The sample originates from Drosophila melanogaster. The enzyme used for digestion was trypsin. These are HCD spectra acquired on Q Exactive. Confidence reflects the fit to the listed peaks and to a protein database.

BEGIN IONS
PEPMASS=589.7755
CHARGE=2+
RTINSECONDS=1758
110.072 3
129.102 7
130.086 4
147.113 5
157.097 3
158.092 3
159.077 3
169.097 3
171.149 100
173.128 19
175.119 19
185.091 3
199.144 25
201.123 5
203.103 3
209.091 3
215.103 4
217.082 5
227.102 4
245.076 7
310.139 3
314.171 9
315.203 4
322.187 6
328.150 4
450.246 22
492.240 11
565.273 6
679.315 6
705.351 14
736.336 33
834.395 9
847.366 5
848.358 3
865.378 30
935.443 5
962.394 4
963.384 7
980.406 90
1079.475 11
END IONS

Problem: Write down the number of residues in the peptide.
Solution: It contains 10 residues.

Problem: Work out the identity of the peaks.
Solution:
m/z 175.119: y1
m/z 322.187: y2
m/z 450.246: y3
m/z 565.273: y4
m/z 679.315: y5
m/z 736.336: y6
m/z 865.378: y7
m/z 980.406: y8
m/z 1079.475: y9
m/z 199.144: b2
m/z 314.171: b3
m/z 158.092: y1-NH3
m/z 847.366: y7-H2O
m/z 848.358: y7-NH3
m/z 962.394: y8-H2O
m/z 963.384: y8-NH3
m/z 171.149: a2
m/z 215.103: VD internal
m/z 217.082: DE-CO internal
m/z 245.076: DE internal

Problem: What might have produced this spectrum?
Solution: VVDEGNDQFR, probability 99%

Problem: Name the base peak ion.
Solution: At m/z 171.149: a2, corresponding to the first 2 residues (VV), charge 1+, minus CO.

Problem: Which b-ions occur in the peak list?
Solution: b2 and b3.

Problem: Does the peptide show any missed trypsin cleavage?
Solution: No site was missed.